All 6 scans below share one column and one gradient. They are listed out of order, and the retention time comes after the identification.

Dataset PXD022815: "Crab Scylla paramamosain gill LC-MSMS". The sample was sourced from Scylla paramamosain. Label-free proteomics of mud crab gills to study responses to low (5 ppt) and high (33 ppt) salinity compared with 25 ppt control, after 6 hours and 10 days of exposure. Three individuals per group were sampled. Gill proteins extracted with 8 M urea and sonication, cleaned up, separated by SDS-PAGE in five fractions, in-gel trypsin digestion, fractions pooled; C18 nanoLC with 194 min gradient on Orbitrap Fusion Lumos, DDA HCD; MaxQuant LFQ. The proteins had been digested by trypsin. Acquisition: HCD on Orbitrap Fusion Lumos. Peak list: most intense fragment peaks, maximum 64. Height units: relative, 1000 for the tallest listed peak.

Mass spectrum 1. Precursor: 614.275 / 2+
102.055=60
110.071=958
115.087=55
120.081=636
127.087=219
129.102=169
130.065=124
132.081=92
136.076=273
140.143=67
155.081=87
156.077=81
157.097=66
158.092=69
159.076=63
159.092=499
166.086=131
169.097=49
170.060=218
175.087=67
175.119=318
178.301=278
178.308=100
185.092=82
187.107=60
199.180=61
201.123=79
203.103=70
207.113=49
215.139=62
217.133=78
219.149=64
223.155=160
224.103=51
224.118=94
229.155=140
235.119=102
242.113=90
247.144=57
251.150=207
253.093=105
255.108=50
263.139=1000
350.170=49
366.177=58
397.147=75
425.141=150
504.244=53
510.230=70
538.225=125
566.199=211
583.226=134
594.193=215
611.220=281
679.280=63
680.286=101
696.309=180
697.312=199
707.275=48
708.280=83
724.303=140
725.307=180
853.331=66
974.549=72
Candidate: WGDDHIPGSPF
Reliability: 99%
Annotated peaks:
- 110.071: imm(H)
- 120.081: imm(F)
- 159.092: imm(W)
- 166.086: y1
- 224.103: int PGS-H2O
- 242.113: int PGS
- 263.139: y2
- 350.170: y3
- 366.177: int DHI
- 425.141: int GDDH
- 504.244: y5
- 583.226: a5
- 611.220: b5
- 696.309: a6
- 724.303: b6
Recorded at 47.2 min

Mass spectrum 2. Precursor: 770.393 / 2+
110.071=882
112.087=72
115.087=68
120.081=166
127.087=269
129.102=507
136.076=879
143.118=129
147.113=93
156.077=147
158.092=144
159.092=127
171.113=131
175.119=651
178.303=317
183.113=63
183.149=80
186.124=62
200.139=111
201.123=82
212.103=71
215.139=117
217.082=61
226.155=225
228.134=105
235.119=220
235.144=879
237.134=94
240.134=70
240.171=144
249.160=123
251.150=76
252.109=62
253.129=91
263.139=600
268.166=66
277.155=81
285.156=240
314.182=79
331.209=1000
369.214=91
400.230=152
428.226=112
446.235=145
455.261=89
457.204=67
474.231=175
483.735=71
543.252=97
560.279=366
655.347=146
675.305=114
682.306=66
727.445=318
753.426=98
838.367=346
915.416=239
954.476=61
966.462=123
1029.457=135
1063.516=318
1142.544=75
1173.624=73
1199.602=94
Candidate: VYLTPKYDNN[+0.9840]GVR
Reliability: 99%
Annotated peaks:
- 112.087: imm(R-NH3)
- 136.076: imm(Y)
- 158.092: y1-NH3
- 175.119: y1
- 215.139: int LT
- 226.155: int PK
- 235.144: a2
- 249.160: int YL-CO
- 263.139: b2
- 277.155: int YL
- 314.182: y3-NH3
- 331.209: y3
- 428.226: y4-H2O
- 446.235: y4
- 483.735: y8++
- 543.252: y5-NH3
- 560.279: y5
- 675.305: y6
- 838.367: y7
- 966.462: y8
- 1063.516: y9
Recorded at 30.3 min

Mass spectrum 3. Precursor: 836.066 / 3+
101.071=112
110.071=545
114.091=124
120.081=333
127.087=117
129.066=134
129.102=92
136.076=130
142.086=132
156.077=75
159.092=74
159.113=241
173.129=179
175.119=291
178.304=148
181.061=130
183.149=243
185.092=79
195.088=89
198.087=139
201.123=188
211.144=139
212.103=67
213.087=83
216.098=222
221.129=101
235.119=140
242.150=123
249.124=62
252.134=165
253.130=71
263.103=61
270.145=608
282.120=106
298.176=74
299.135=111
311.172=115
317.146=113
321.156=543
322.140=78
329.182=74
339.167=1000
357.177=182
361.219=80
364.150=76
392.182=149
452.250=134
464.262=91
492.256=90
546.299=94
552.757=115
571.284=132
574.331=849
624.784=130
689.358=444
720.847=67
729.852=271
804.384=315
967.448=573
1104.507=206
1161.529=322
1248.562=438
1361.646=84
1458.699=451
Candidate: [+27.9949]-LQSLSQTFDPLSGHYDDGGVSVR
Reliability: 90%
Annotated peaks:
- 101.071: imm(Q)
- 110.071: imm(H)
- 114.091: a1
- 120.081: imm(F)
- 136.076: imm(Y)
- 142.086: b1
- 173.129: int SL-CO
- 175.119: y1
- 183.149: int PL-CO
- 185.092: int DP-CO
- 195.088: int GH
- 198.087: int QS-H2O
- 201.123: int SL
- 211.144: int PL
- 213.087: int DP
- 216.098: int QS
- 221.129: int TF-CO
- 242.150: a2
- 249.124: int TF
- 252.134: b2-H2O
- 263.103: int FD
- 270.145: b2
- 282.120: int SGH
- 298.176: int PLS
- 299.135: int SQT-H2O
- 317.146: int SQT
- 329.182: a3
- 339.167: b3-H2O
- 357.177: b3
- 361.219: y3
- 364.150: int TFD
- 452.250: b4-H2O
- 492.256: int PLSGH
- 552.757: y10++
- 574.331: y6
- 624.784: y12++
- 689.358: y7
- 720.847: y14-H2O++
- 729.852: y14++
- 804.384: y8
- 967.448: y9
- 1104.507: y10
- 1161.529: y11
- 1248.562: y12
- 1361.646: y13
- 1458.699: y14
Recorded at 58.7 min

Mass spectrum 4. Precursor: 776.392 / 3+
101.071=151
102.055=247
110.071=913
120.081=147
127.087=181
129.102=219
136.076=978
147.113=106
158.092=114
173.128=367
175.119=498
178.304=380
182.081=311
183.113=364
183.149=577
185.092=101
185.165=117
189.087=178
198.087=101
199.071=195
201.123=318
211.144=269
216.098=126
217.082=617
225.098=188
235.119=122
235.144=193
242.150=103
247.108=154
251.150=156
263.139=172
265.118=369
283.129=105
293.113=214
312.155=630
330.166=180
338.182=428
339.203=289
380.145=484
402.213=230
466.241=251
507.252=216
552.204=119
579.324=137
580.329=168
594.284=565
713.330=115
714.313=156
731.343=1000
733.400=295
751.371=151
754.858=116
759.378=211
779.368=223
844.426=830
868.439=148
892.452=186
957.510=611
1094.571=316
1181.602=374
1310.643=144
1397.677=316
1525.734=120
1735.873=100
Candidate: ISEYVPLQSESHLIHSGSTSR
Reliability: 99%
Annotated peaks:
- 101.071: imm(Q)
- 102.055: imm(E)
- 110.071: imm(H)
- 136.076: imm(Y)
- 158.092: y1-NH3
- 173.128: a2
- 175.119: y1
- 183.113: b2-H2O
- 183.149: int PL-CO
- 189.087: int ST
- 198.087: int QS-H2O
- 199.071: int SE-H2O
- 201.123: b2
- 211.144: int PL
- 216.098: int QS
- 217.082: int SE
- 225.098: int SH
- 235.144: int YV-CO
- 242.150: int LQ
- 251.150: int HL
- 263.139: int YV
- 265.118: int EY-CO
- 293.113: int EY
- 312.155: b3-H2O
- 330.166: b3
- 338.182: int SHL
- 339.203: int PLQ
- 380.145: int SEY
- 507.252: y5
- 594.284: y6
- 713.330: y7-H2O
- 714.313: y7-NH3
- 731.343: y7
- 754.858: y14-NH3++
- 844.426: y8
- 868.439: y16++
- 957.510: y9
- 1094.571: y10
- 1181.602: y11
- 1310.643: y12
- 1397.677: y13
- 1525.734: y14
- 1735.873: y16
Recorded at 27.0 min

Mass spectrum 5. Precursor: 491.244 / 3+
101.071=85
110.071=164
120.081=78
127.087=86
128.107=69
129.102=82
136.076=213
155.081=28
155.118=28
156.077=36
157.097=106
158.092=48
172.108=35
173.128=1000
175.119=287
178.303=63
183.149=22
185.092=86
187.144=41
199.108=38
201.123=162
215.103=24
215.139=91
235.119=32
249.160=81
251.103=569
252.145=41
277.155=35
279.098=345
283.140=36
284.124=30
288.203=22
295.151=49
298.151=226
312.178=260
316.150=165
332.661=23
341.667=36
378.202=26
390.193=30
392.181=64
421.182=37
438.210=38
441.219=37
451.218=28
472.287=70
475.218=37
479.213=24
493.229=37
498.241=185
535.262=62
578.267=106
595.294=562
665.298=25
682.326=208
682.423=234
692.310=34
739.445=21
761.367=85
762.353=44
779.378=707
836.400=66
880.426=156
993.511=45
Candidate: TVDYLTPSPGEHR
Reliability: 99%
Annotated peaks:
- 110.071: imm(H)
- 127.087: int PG-CO
- 136.076: imm(Y)
- 155.081: int PG
- 157.097: int PS-CO
- 158.092: y1-NH3
- 173.128: a2
- 175.119: y1
- 185.092: int PS
- 187.144: int LT-CO
- 199.108: int TP
- 201.123: b2
- 215.103: int VD
- 215.139: int LT
- 249.160: int YL-CO
- 251.103: int DY-CO
- 277.155: int YL
- 279.098: int DY
- 284.124: int PGE
- 295.151: y2-NH3
- 298.151: y5++
- 312.178: y2
- 316.150: b3
- 332.661: y6-H2O++
- 341.667: y6++
- 378.202: int YLT
- 390.193: y7++
- 392.181: int DYL
- 421.182: int PGEH
- 441.219: y3
- 451.218: a4
- 479.213: b4
- 493.229: int DYLT
- 498.241: y4
- 578.267: y5-NH3
- 595.294: y5
- 665.298: y6-NH3
- 682.326: y6
- 761.367: y7-H2O
- 762.353: y7-NH3
- 779.378: y7
- 880.426: y8
- 993.511: y9
Recorded at 18.5 min

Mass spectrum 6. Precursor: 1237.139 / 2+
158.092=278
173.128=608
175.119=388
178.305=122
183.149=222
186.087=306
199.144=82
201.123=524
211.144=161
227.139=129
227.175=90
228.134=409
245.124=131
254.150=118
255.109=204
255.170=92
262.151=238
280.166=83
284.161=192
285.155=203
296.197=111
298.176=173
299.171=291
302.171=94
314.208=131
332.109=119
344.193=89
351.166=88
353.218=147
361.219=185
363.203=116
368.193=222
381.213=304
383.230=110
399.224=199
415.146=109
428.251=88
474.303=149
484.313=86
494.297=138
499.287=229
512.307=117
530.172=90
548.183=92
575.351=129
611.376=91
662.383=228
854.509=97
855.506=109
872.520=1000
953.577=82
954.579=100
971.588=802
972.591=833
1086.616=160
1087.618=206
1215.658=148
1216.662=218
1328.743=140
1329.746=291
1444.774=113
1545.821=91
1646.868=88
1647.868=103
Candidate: SLINAVDDTTDIEDVPISTIVSR
Reliability: 99%
Annotated peaks:
- 158.092: y1-NH3
- 173.128: a2
- 175.119: y1
- 183.149: int PI-CO
- 186.087: int NA
- 201.123: b2
- 211.144: int PI
- 227.175: int LI
- 228.134: int IN
- 245.124: y2-NH3
- 262.151: y2
- 280.166: int PIS-H2O
- 284.161: int IST-H2O
- 285.155: int NAV
- 296.197: b3-H2O
- 298.176: int PIS
- 299.171: int INA
- 302.171: int IST
- 314.208: b3
- 332.109: int DDT
- 344.193: y3-NH3
- 361.219: y3
- 399.224: int PIST
- 428.251: b4
- 474.303: y4
- 499.287: b5
- 512.307: int PISTI
- 575.351: y5
- 611.376: int PISTIV
- 662.383: y6
- 854.509: y8-H2O
- 872.520: y8
- 953.577: y9-H2O
- 971.588: y9
- 972.591: y9 iso1
- 1086.616: y10
- 1087.618: y10 iso1
- 1215.658: y11
- 1216.662: y11 iso1
- 1328.743: y12
Recorded at 58.8 min